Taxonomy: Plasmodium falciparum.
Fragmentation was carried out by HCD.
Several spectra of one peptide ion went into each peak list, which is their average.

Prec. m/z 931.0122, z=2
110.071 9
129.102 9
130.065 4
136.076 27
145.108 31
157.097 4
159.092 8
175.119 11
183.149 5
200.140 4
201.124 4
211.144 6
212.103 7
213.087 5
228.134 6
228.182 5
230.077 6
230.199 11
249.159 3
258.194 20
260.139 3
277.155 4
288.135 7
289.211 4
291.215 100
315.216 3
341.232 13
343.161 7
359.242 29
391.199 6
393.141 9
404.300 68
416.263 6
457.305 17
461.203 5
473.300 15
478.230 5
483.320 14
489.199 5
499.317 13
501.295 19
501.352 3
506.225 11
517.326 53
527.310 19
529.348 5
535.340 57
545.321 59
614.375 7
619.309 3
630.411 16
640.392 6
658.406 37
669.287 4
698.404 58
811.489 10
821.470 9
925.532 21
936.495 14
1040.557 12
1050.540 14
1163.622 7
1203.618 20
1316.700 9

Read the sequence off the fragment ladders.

The precursor ion at m/z 931.0122 carries charge 2+, so its neutral mass is 1860.010 Da.

y series, C-terminal residue first, counted from water plus a proton (19.018):
y1 291.215: +272.197 = K(+144.10)
y2 404.300: +113.085 = L/I
y3 535.340: +131.040 = M
y4 698.404: +163.064 = Y
y5 811.489: +113.085 = L/I
y6 925.532: +114.043 = N
y7 1040.557: +115.025 = D
y8 1203.618: +163.061 = Y
y9 1316.700: +113.082 = L/I
What is left from the last y ion to MH+: 544.32 = an unread stretch

b-ion ladder, read starting at the N-terminus, from a single proton (1.007):
b1 258.194: +257.187 = L/I with the terminal +144.10
b2 359.242: +101.048 = T
b3 545.321: +186.079 = W
b4 658.406: +113.085 = L/I
b5 821.470: +163.064 = Y
b6 936.495: +115.025 = D
b7 1050.540: +114.045 = N
b8 1163.622: +113.082 = L/I

Answer: the peptide is [iTRAQ4plex]-LTWIYDNIYMIK[iTRAQ4plex], with calculated mass 1860.010 Da. The masses do not tell L from I, so that choice is not read from the ladders.

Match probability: 99%
Peak labels: 136.076 is Y immonium; 145.108 is cleaved tag; 159.092 is W immonium; 200.140 is int(NI-CO); 228.134 is int(NI); 230.077 is int(DN); 230.199 is a1; 249.159 is int(IY-CO); 258.194 is b1; 260.139 is int(TW-CO); 277.155 is int(IY); 288.135 is int(TW); 291.215 is y1; 341.232 is b2-H2O; 343.161 is int(DNI); 359.242 is b2; 391.199 is int(NIY); 393.141 is int(YDN); 404.300 is y2; 506.225 is int(IYDN); 517.326 is a3; 527.310 is b3-H2O; 535.340 is y3; 545.321 is b3; 630.411 is a4; 640.392 is b4-H2O; 658.406 is b4; 698.404 is y4; 811.489 is y5; 821.470 is b5; 925.532 is y6; 936.495 is b6; 1040.557 is y7; 1050.540 is b7; 1163.622 is b8; 1203.618 is y8; 1316.700 is y9